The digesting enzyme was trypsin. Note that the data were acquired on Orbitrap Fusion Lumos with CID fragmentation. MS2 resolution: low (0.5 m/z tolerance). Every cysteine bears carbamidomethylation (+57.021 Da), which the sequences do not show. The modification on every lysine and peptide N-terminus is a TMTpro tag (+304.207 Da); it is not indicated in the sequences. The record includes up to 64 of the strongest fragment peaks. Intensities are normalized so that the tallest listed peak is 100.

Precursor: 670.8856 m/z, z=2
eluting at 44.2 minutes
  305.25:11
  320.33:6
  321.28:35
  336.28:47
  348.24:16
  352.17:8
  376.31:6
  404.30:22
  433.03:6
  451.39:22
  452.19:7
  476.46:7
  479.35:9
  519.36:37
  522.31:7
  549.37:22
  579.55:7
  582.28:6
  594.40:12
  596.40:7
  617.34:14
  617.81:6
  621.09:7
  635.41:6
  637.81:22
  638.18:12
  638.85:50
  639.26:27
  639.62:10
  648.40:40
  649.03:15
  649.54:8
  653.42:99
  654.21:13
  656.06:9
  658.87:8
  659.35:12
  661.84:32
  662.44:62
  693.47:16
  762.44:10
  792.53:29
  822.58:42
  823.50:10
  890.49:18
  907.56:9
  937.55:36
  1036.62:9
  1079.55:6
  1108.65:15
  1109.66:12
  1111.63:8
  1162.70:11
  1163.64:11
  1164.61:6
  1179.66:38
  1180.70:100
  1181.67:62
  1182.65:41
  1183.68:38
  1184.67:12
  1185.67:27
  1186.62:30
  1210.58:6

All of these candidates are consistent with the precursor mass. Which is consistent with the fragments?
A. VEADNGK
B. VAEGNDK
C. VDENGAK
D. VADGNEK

The answer is C, VDENGAK.

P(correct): 99%
Matched peaks:
ion	m/z
a1	376.31
b1	404.30
y1	451.39
y1 isotope	452.19
b2	519.36
y2	522.31
y3	579.55
b3	648.40
prec-H2O++	661.84
y4	693.47
b4	762.44
y5	822.58
y5 isotope	823.50
b6	890.49
y6	937.55